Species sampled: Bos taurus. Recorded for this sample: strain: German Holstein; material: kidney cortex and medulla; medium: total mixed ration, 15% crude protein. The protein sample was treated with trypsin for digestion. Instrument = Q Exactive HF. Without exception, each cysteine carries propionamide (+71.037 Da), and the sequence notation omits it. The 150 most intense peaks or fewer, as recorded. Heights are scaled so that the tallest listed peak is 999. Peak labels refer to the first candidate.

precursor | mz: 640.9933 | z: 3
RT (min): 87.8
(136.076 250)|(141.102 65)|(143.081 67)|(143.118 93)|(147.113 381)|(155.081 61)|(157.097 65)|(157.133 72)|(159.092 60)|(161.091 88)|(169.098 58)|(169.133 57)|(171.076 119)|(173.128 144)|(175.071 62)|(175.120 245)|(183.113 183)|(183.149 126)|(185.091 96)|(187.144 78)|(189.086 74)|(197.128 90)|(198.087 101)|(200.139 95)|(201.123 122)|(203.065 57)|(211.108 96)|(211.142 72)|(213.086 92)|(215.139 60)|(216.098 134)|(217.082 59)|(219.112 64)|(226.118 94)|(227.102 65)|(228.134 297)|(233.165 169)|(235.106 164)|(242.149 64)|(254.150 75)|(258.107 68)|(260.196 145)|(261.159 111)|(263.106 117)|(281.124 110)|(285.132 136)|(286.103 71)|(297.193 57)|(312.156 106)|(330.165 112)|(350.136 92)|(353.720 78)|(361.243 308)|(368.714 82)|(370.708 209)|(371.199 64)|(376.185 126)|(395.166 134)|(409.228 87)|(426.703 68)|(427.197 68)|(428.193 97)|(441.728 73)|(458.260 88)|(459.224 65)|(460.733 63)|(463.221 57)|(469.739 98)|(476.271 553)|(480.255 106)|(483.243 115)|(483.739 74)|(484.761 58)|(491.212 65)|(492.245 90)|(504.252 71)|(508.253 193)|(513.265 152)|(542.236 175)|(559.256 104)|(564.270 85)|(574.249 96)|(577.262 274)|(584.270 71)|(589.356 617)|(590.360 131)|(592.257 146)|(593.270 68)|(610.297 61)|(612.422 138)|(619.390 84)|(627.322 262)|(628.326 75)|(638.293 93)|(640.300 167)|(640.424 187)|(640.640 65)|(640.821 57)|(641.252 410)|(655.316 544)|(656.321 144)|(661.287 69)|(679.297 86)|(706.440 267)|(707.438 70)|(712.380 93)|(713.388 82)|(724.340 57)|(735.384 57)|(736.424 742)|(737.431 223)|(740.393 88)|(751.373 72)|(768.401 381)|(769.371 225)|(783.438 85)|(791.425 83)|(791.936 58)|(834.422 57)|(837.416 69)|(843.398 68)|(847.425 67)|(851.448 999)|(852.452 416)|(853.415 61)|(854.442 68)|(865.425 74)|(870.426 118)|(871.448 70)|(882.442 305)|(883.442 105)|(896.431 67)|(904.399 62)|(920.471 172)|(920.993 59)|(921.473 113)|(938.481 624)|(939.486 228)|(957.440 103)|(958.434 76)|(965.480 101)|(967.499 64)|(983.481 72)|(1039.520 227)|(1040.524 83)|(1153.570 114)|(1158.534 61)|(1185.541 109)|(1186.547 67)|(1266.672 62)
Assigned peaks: 147.113 = y1; 260.196 = y2; 361.243 = y3; 476.271 = y4; 589.356 = y5; 736.424 = y6; 368.714 = y6++; 851.448 = y7; 938.481 = y8; 469.739 = y8++; 1039.520 = y9; 1153.570 = y10; 1266.672 = y11; 847.425 = y14++; 228.134 = b2; 371.199 = b3; 508.253 = b4; 655.316 = b5; 768.401 = b6; 882.442 = b7; 441.728 = b7++; 983.481 = b8; 492.245 = b8++; 1185.541 = b10; 593.270 = b10++; 458.260 = y4-H2O; 834.422 = y7-NH3; 920.471 = y8-H2O; 460.733 = y8-H2O++; 211.108 = b2-NH3; 638.293 = b5-NH3; 751.373 = b6-NH3; 376.185 = b6-NH3++; 865.425 = b7-NH3; 965.480 = b8-H2O; 483.243 = b8-H2O++; 584.270 = b10-H2O++; 200.139 = a2; 480.255 = a4; 627.322 = a5; 161.091 = int. TS-CO; 171.076 = int. TS-H2O; 175.071 = int. SD-CO; 187.144 = int. TI-CO; 189.086 = int. TS; 197.128 = int. TI-H2O; 198.087 = int. NT-H2O; 203.065 = int. SD; 215.139 = int. TI; 216.098 = int. NT; 217.082 = int. DT; 233.165 = int. FL-CO; 258.107 = int. NE[+14.0157]; 261.159 = int. FL; 281.124 = int. E[+14.0157]H; 285.132 = int. HF; 312.156 = int. LDT-H2O; 330.165 = int. LDT; 350.136 = int. SDF; 395.166 = int. NE[+14.0157]H; 428.193 = int. E[+14.0157]HF; 491.212 = int. DFLD; 542.236 = int. NE[+14.0157]HF; 590.360 = y5 13C; 628.326 = a5 13C; 656.321 = b5 13C; 737.431 = y6 13C; 852.452 = y7 13C; 883.442 = b7 13C; 921.473 = y8-H2O 13C; 939.486 = y8 13C; 1040.524 = y9 13C; 1186.547 = b10 13C
Proposed sequence: LNE[+14.0157]HFLNTSDFLDTIK
Conf.: 90%
Molecular formula: C87H133N21O28; Matched intensity: 62%; Bonds covered: 14 of 15; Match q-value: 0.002; Protein: Isocitrate dehydrogenase [NADP], mitochondrial (IDH2, Q04467); Residues: 427-442; Measured neutral mass: 1919.958 Da; Stretches of unproven order: L1-N2